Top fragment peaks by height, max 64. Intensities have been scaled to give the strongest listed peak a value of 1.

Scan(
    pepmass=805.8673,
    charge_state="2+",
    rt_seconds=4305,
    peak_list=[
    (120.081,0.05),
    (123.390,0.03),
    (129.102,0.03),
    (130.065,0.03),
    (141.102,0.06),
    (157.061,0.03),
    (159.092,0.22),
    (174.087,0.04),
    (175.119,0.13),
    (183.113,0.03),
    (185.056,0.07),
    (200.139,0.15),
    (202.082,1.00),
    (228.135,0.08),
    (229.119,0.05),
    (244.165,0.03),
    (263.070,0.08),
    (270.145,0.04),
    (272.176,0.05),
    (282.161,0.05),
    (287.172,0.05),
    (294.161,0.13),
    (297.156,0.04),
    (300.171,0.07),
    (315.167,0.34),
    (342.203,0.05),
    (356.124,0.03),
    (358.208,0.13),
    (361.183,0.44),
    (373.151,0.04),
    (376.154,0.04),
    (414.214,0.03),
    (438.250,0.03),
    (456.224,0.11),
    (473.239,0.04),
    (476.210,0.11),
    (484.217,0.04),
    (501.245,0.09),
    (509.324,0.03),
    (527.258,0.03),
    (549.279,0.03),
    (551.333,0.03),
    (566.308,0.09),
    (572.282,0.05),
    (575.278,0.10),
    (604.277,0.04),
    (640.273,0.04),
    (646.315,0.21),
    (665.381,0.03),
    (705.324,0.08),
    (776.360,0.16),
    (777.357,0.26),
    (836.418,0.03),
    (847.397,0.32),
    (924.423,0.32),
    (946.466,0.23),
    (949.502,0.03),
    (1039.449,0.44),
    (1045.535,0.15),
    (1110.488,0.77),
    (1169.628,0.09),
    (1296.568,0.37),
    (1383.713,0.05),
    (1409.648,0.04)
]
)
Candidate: SNLWADFMAVDGER
How sure: very strong
PTMs: none
Theoretical neutral mass: 1609.7195 Da
Precursor mass error: +0.3 ppm
Explained intensity: 71%
Bonds covered: 11 of 13
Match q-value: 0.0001
Source protein: DUF342 domain-containing protein (GQ588_11455, A0A857DJT6)
Protein positions: 202-215
Precursor neutral mass: 1609.720 Da
Order not shown by the fragments: S1-N2, G12-E13
Labelled peaks:
- imm(F), 120.081
- imm(W), 159.092
- a(2)+, 174.087
- y(1)+, 175.119
- b(2)-NH3+, 185.056
- internal NL-CO, 200.139
- b(2)+, 202.082
- internal NL, 228.135
- internal LW-CO, 272.176
- a(3)+, 287.172
- b(3)-H2O+, 297.156
- internal LW, 300.171
- b(3)+, 315.167
- y(3)+, 361.183
- internal WAD, 373.151
- internal NLW, 414.214
- y(4)+, 476.210
- b(4)-NH3+, 484.217
- b(4)+, 501.245
- b(5)+, 572.282
- y(5)+, 575.278
- y(11)-NH3++, 640.273
- y(6)+, 646.315
- y(12)++, 705.324
- y(7)+, 777.357
- y(8)+, 924.423
- y(9)+, 1039.449
- y(10)+, 1110.488
- y(11)+, 1296.568
- y(12)+, 1409.648

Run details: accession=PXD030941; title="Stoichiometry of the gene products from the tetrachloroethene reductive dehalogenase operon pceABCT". The sample is from Dehalobacter restrictus. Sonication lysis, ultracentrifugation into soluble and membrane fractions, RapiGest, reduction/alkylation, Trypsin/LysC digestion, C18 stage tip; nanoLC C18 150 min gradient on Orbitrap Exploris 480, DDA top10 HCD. The digesting enzyme was trypsin. Acquisition: HCD on Orbitrap Exploris 480.